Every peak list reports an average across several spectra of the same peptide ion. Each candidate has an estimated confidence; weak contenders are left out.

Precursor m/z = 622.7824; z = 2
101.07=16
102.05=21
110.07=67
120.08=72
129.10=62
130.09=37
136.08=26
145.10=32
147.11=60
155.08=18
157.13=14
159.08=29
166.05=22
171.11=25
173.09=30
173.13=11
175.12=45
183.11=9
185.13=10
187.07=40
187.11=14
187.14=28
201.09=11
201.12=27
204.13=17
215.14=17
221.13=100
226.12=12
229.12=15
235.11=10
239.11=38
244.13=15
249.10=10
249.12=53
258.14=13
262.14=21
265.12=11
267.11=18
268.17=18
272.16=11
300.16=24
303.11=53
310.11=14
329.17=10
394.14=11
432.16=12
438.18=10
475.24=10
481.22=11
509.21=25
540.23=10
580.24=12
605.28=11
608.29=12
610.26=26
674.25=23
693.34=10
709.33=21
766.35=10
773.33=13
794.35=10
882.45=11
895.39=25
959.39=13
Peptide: ATLGEVGNAEHM(ox) - near certain
Modified residues: oxidation on M12
Molecular formula: C50H81N15O20S
Explained intensity: 31%
Labelled peaks: 102.05 = E immonium, 110.07 = H immonium, 145.10 = a2, 155.08 = b2-H2O, 166.05 = y1, 173.09 = b2, 239.11 = y2-CH4SO, 268.17 = b3-H2O, 272.16 = TLG internal, 300.16 = LGE internal, 303.11 = y2, 432.16 = y3, 610.26 = y6-CH4SO, 674.25 = y6, 709.33 = y7-CH4SO, 773.33 = y7, 895.39 = y9-CH4SO, 959.39 = y9

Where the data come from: The sample originates from Escherichia coli. Method used for fragmentation: HCD.